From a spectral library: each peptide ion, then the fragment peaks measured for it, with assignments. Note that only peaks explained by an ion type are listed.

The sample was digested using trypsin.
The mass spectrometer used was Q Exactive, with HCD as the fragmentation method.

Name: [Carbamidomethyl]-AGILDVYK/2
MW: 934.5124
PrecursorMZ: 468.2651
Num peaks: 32
72.081 145 Imm-V
84.081 88 Imm-K-NH3
86.097 999 Imm-L/I
88.040 20 Imm-D
101.071 960 a1
129.066 18 b1
129.102 124 y1-H2O
130.086 85 y1-NH3
136.076 118 Imm-Y
143.118 98 internal GI-CO
147.113 148 y1
158.092 149 a2
171.113 46 internal GI
186.087 369 b2
199.180 38 internal IL-CO
201.123 20 internal LD-CO
215.103 16 internal DV
227.175 20 internal IL
229.118 41 internal LD
292.166 19 y2-H2O
299.171 40 b3
310.176 178 y2
328.187 68 internal LDV
342.202 50 internal ILD
399.223 40 internal GILD
409.244 71 y3
491.250 16 internal LDVY
524.271 98 y4
527.282 21 b5
637.355 218 y5
750.440 61 y6
807.460 100 y7
Confidence: 90%

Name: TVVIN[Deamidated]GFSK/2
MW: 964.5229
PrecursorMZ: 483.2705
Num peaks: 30
72.081 203 Imm-V
74.061 65 a1
84.081 93 Imm-K-NH3
86.097 242 Imm-L/I
120.081 75 Imm-F
129.102 154 y1-H2O
130.086 25 y1-NH3
147.113 50 y1
171.149 20 internal VV-CO
173.128 999 a2
183.113 12 b2-H2O
185.165 83 internal VI-CO
199.144 11 internal VV
201.123 383 b2
213.160 25 internal VI
216.134 22 y2-H2O
234.145 85 y2
292.129 11 internal GFS
300.191 39 b3
320.124 25 internal N[Deamidated]GF
381.213 29 y3
407.155 13 internal N[Deamidated]GFS
438.234 79 y4
535.250 15 y5-H2O
536.231 10 y5-NH3
553.261 244 y5
648.334 12 y6-H2O
666.345 130 y6
747.402 15 y7-H2O
765.413 175 y7
Confidence: 99%

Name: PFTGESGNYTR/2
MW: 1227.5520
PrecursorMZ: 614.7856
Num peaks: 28
102.055 20 Imm-E
120.081 236 Imm-F
136.076 42 Imm-Y
158.093 17 y1-NH3
159.076 35 internal TG
175.119 127 y1
187.071 19 internal GE
217.134 999 a2
221.128 52 internal FT-CO
245.128 415 b2
249.123 62 internal FT
259.140 22 y2-NH3
276.167 30 y2
288.119 19 internal TGE
346.176 92 b3
403.198 16 b4
439.230 17 y3
553.274 16 y4
557.252 53 y10-H2O²⁺
605.779 100 prec-H2O²⁺
610.294 79 y5
697.326 252 y6
826.368 81 y7
883.390 354 y8
966.427 45 y9-H2O
984.438 784 y9
1113.496 41 y10-H2O
1131.508 252 y10
Confidence: 99%